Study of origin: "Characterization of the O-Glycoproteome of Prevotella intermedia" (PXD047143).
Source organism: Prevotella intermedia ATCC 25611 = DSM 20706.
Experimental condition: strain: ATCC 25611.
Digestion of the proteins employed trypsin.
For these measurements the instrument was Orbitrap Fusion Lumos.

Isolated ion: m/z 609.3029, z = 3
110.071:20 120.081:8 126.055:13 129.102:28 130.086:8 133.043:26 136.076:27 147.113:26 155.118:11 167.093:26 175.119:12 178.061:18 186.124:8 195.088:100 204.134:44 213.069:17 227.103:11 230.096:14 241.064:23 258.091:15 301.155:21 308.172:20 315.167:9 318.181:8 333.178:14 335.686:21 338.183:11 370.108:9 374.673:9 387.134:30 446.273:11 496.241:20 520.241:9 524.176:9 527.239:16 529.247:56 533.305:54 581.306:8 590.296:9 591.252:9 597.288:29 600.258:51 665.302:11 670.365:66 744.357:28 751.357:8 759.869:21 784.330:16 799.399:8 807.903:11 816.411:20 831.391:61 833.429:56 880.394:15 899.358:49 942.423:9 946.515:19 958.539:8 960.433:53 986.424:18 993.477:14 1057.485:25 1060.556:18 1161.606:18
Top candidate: GHINNQTDLYHSLSAR
Chance of being right: 99%
Modifications: none; Calculated monoisotopic mass: 1824.8867 Da; Backbone bonds with an ion: 9 of 15; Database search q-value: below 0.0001; Neutral mass: 1824.887 Da; Order not fixed by the main ion series: N4-D8, L13-A15
Annotated peaks:
110.071 20 imm. H
120.081 8 unassigned
126.055 13 unassigned
129.102 28 unassigned
130.086 8 unassigned
133.043 26 unassigned
136.076 27 imm. Y
147.113 26 unassigned
155.118 11 unassigned
167.093 26 a2
175.119 12 y1
178.061 18 unassigned
186.124 8 unassigned
195.088 100 b2
204.134 44 unassigned
213.069 17 unassigned
227.103 11 unassigned
230.096 14 unassigned
241.064 23 unassigned
258.091 15 unassigned
301.155 21 unassigned
308.172 20 b3
315.167 9 unassigned
318.181 8 unassigned
333.178 14 unassigned
335.686 21 y6++
338.183 11 internal HSL
370.108 9 unassigned
374.673 9 b7-NH3++
387.134 30 unassigned
446.273 11 y4
496.241 20 unassigned
520.241 9 unassigned
524.176 9 unassigned
527.239 16 unassigned
529.247 56 unassigned
533.305 54 y5
581.306 8 unassigned
590.296 9 y15+++
591.252 9 unassigned
597.288 29 unassigned
600.258 51 unassigned
665.302 11 unassigned
670.365 66 y6
744.357 28 unassigned
751.357 8 y13-NH3++
759.869 21 y13++
784.330 16 unassigned
799.399 8 unassigned
807.903 11 y14-NH3++
816.411 20 y14++
831.391 61 unassigned
833.429 56 y7
880.394 15 b8
899.358 49 unassigned
942.423 9 unassigned
946.515 19 y8
958.539 8 unassigned
960.433 53 unassigned
986.424 18 unassigned
993.477 14 b9
1057.485 25 unassigned
1060.556 18 unassigned
1161.606 18 unassigned
Likely interfering peptide: C(+57.02)PESFTYEGK (2+, m/z 609.26): y1 147.11, y2 204.13, b2 258.09, y3 333.18, b3 387.13, y4 496.24, y5 597.29, y6 744.36, y7 831.39, y8 960.43, y9 1057.49